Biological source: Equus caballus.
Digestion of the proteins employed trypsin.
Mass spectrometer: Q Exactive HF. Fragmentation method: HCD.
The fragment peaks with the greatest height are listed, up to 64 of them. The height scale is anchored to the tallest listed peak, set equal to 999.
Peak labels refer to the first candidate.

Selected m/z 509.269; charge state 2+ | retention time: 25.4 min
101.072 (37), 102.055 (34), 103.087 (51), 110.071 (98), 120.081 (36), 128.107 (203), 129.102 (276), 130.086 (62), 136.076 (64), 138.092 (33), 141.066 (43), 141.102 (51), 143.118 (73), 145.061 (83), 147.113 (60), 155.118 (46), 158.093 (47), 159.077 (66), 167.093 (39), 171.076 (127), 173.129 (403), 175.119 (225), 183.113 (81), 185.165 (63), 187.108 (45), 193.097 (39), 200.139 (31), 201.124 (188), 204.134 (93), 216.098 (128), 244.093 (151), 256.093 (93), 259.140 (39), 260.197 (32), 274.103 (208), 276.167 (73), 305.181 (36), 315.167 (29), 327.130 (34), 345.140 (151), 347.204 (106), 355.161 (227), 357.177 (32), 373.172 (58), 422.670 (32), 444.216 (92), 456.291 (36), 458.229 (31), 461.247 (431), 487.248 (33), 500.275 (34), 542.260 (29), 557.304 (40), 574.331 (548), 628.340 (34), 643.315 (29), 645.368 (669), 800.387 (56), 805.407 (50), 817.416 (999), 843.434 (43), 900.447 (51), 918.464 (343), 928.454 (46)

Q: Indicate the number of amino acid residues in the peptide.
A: A total of 9 residues.

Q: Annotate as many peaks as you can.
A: [(158.09, "y1-NH3"), (173.13, "a2"), (175.12, "y1"), (183.11, "b2-H2O"), (201.12, "b2"), (216.10, "internal D[Carbamidomethyl]A-CO"), (244.09, "internal D[Carbamidomethyl]A"), (256.09, "internal TD[Carbamidomethyl]-H2O"), (259.14, "y2-NH3"), (274.10, "internal TD[Carbamidomethyl]"), (276.17, "y2"), (327.13, "internal TD[Carbamidomethyl]A-H2O"), (345.14, "internal TD[Carbamidomethyl]A"), (347.20, "y3"), (355.16, "b3-H2O"), (357.18, "internal D[Carbamidomethyl]AL"), (373.17, "b3"), (461.25, "y4"), (574.33, "y5"), (628.34, "y6-NH3"), (645.37, "y6"), (800.39, "y7-NH3"), (817.42, "y7"), (900.45, "y8-H2O"), (918.46, "y8")]

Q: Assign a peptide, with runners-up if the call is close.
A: VTD[Carbamidomethyl]ALNATR
Certainty: 0.90

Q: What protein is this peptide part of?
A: 60 kDa heat shock protein, mitochondrial (HSPD1, A0A9L0S8L8), residues 435 to 443; number of other genes with the same peptide: 1.

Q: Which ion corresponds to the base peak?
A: The signal at m/z 817.416 corresponds to y7, namely the last 7 residues (DALNATR), charge 1+.

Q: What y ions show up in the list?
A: y1, y2, y3, y4, y5, y6, y7 and y8.